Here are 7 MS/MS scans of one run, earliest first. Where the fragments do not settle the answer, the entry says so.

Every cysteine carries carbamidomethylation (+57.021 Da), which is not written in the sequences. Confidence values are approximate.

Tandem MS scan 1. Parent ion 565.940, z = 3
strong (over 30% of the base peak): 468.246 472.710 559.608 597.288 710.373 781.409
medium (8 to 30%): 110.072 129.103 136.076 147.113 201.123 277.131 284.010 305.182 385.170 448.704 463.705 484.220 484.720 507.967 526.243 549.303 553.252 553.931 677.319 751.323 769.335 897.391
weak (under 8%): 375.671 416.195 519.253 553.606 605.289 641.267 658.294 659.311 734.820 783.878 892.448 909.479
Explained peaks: 147.113 y1 +K, 305.182 y3 +GT, 468.246 y4 +Y, 597.288 y5 +E, 710.373 y6 +L, 781.409 y7 +A, 783.878 y14++, 658.294 b6, 129.103 y1-H2O, 892.448 y8-NH3, 416.195 b4-H2O, 553.252 b5-H2O, 277.131 b5-H2O++, 641.267 b6-NH3, 385.170 b7-NH3++, 897.391 b8-NH3, 448.704 b8-H2O++, 484.220 b9-H2O++, 484.720 b9-NH3++, 605.289 b11-H2O++, 559.608 parent-H2O+++, 110.072 imm H, 136.076 imm Y
Proposed peptide: QGTFHSQQALEYGTK selected as M+1
P(correct): 0.75
Not ruled out: QGTFHSQ[Deamidated]QALEYGTK (0.10)
Taxon: Homo sapiens

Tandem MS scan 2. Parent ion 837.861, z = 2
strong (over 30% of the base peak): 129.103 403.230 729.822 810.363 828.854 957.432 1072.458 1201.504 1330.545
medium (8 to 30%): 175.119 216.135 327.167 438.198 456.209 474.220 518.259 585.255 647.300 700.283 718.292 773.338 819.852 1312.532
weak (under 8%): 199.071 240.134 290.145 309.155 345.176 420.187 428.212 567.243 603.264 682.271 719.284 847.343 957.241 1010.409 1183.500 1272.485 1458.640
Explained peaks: 175.119 y1 +R, 290.145 y2 +D, 403.230 y3 +L, 518.259 y4 +D, 647.300 y5 +E, 810.363 y6 +Y, 957.432 y7 +F, 1072.458 y8 +D, 1201.504 y9 +E, 1330.545 y10 +E, 1458.640 y11 +K, 729.822 y11++, 773.338 y12++ +S, 345.176 b3 +ESK, 474.220 b4 +E, 603.264 b5 +E, 718.292 b6 +D, 1272.485 b10, 1183.500 y9-H2O, 1312.532 y10-H2O, 199.071 b2-H2O, 327.167 b3-H2O, 456.209 b4-H2O, 585.255 b5-H2O, 700.283 b6-H2O, 847.343 b7-H2O, 1010.409 b8-H2O, 828.854 parent-H2O++, 216.135 internal SK
Proposed peptide: ESKEEDFYEDLDR
P(correct): 0.99
Not ruled out: none close
Taxon: Homo sapiens

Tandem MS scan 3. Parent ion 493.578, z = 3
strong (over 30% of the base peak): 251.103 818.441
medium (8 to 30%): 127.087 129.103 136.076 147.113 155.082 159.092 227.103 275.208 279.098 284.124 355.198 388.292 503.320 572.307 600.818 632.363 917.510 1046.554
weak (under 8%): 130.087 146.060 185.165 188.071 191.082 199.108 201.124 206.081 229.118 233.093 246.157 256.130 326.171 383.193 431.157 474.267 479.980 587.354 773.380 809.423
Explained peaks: 147.113 y1 +K, 275.208 y2 +K, 388.292 y3 +I, 503.320 y4 +D, 632.363 y5 +E, 818.441 y6 +W, 917.510 y7 +V, 1046.554 y8 +E, 572.307 y9++ +P, 600.818 y10++ +G, 279.098 b2 +N[Deamidated]Y, 129.103 y1-H2O, 130.087 y1-NH3, 251.103 a2, 127.087 internal GP-CO, 155.082 internal GP, 199.108 internal PE-CO, 201.124 internal EV-CO, 227.103 internal PE, 229.118 internal EV, 284.124 internal GPE, 326.171 internal PEV, 383.193 internal GPEV, 431.157 internal WED, 136.076 imm Y, 159.092 imm W
Proposed peptide: N[Deamidated]YGPEVWEDIKK
P(correct): 0.99
Not ruled out: none close
Taxon: Homo sapiens

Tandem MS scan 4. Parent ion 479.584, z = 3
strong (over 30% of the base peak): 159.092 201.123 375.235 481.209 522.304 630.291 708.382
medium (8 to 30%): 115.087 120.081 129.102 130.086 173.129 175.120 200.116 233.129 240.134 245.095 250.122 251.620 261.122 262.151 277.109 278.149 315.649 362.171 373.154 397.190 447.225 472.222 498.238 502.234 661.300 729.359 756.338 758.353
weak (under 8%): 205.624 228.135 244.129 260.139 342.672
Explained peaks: 175.120 y1 +R, 262.151 y2 +S, 375.235 y3 +L, 522.304 y4 +F, 708.382 y5 +W, 502.234 b4, 251.620 b4++, 630.291 b5 +Q, 315.649 b5++, 729.359 b6 +V, 240.134 b2-H2O, 173.129 internal LS-CO, 201.123 internal LS, 228.135 internal QV, 245.095 internal PM[Oxidation], 373.154 internal PM[Oxidation]Q, 472.222 internal PM[Oxidation]QV, 120.081 imm F, 159.092 imm W
Proposed peptide: KEPM[Oxidation]QVWFLSR
P(correct): 0.99
Not ruled out: none close
Taxon: Homo sapiens

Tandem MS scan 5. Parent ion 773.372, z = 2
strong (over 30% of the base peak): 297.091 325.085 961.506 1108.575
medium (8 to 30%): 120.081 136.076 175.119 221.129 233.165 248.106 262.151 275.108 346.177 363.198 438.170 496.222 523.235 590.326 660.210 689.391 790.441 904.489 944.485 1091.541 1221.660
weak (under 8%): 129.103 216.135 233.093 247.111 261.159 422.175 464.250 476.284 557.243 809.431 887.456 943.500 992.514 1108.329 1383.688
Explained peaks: 175.119 y1 +R, 262.151 y2 +S, 363.198 y3 +T, 476.284 y4 +L, 590.326 y5 +N, 689.391 y6 +V, 790.441 y7 +T, 904.489 y8 +N, 961.506 y9 +G, 1108.575 y10 +F, 1221.660 y11 +L, 887.456 y8-NH3, 943.500 y9-H2O, 944.485 y9-NH3, 1091.541 y10-NH3, 233.165 internal LF-CO, 261.159 internal LF, 120.081 imm F, 136.076 imm Y
Proposed peptide: YCLFGNTVNLTSR selected as M+1
P(correct): 0.90
Not ruled out: none close
Taxon: Homo sapiens

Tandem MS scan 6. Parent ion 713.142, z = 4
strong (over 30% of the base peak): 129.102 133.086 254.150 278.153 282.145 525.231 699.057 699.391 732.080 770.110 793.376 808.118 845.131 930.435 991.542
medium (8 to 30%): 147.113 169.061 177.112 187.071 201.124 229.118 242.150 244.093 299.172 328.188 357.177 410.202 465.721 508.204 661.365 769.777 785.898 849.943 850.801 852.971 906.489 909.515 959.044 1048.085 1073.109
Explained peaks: 147.113 y1 +K, 278.153 y2 +M, 793.376 y7, 930.435 y8 +H, 465.721 y8++, 785.898 y14++, 849.943 y15++ +K, 906.489 y16++ +I, 991.542 y18++ +GI, 661.365 y18+++, 1048.085 y19++ +I, 699.057 y19+++, 732.080 y20+++ +V, 769.777 y21+++ +I, 808.118 y22+++ +D, 850.801 y23+++ +Q, 187.071 b2 +EG, 129.102 y1-H2O, 169.061 b2-H2O, 282.145 b3-H2O, 410.202 b4-H2O, 525.231 b5-H2O, 201.124 internal TV, 229.118 internal DI, 242.150 internal LQ, 244.093 internal QD, 299.172 internal GLQ, 328.188 internal DIV, 357.177 internal LQD, 699.391 y19+++ isotope, 770.110 y21+++ isotope
Proposed peptide: EGLQDIVIGIIKTVAQQIHGTEIDMK
P(correct): 0.99
Not ruled out: none close
Taxon: Homo sapiens

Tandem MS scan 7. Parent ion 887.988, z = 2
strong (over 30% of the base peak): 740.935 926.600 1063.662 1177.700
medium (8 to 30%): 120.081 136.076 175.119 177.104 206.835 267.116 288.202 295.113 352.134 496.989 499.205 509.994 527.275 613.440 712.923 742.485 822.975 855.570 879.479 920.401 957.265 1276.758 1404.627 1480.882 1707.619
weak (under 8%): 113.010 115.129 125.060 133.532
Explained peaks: 175.119 y1 +R, 288.202 y2 +I, 613.440 y5 +LLV, 742.485 y6 +E, 855.570 y7 +L, 926.600 y8 +A, 1063.662 y9 +H, 1177.700 y10 +N, 1276.758 y11 +V, 1480.882 y13 +GF, 740.935 y13++, 295.113 b2 +MY, 352.134 b3 +G, 499.205 b4 +F, 920.401 b8, 267.116 a2, 879.479 parent-NH3++, 120.081 imm F, 136.076 imm Y
Proposed peptide: MYGFVNHALELLVIR
P(correct): 0.99
Not ruled out: none close
Taxon: Homo sapiens

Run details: The biological material was derived from Homo sapiens. Proteolysis was carried out with trypsin. For these spectra the fragmentation method was HCD.